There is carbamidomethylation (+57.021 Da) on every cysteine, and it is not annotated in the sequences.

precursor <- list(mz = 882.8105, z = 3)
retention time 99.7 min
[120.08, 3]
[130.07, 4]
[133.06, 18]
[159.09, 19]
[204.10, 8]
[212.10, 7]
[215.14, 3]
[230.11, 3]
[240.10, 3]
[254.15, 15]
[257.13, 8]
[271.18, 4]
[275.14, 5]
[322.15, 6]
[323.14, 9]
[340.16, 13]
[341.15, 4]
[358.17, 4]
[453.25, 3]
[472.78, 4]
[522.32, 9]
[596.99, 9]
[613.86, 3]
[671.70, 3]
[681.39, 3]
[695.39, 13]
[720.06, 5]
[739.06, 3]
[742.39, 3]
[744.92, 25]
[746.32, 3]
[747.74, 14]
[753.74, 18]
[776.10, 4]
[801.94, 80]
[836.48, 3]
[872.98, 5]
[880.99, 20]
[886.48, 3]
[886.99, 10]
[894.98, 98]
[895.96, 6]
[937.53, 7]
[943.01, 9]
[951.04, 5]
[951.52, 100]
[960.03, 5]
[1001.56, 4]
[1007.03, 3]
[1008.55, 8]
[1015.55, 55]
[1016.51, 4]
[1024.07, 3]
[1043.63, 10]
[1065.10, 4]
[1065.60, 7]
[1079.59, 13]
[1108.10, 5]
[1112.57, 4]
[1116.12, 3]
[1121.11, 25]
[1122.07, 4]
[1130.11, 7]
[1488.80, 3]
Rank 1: not identified

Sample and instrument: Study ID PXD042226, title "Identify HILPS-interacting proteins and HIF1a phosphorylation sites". Biological source: Homo sapiens. Experimental condition: material: RNA pull-down eluate; treatment: bait: biotinylated antisense HILPS RNA (control). Enzyme: trypsin. The peptide ions were fragmented by HCD; the mass spectrometer was Q Exactive.